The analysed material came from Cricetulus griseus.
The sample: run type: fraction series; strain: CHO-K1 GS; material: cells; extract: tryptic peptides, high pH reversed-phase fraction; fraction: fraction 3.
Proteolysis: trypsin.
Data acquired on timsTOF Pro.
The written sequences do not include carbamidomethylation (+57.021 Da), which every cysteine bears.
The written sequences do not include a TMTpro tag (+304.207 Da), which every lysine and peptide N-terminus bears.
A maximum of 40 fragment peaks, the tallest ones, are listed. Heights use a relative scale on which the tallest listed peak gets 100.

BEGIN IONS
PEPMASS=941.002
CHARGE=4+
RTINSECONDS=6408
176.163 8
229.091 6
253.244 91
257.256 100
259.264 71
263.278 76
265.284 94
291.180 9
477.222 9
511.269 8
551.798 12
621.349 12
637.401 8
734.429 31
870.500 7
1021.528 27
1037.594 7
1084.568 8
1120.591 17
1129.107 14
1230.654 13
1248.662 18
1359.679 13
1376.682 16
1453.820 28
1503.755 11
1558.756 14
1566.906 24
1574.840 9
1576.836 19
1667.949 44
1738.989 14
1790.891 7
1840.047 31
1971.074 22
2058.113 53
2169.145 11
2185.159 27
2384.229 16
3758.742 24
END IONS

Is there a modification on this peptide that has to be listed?
None to report.

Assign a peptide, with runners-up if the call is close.
1) TNTINNGTQQQAQSMTATIKPGDDWK	near certain

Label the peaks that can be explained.
internal NN	229.091
y6^2+	511.269
b3	621.349
y2	637.401
b4	734.429
y6	1021.528
y14-H2O^2+	1084.568
b8	1120.591
y15^2+	1129.107
b9-H2O	1230.654
b9	1248.662
b10-NH3	1359.679
b10	1376.682
y7	1453.820
b12-NH3	1558.756
y8	1566.906
y9	1667.949
y10	1738.989
b14	1790.891
y11	1840.047
y12	1971.074
y13	2058.113
y14-NH3	2169.145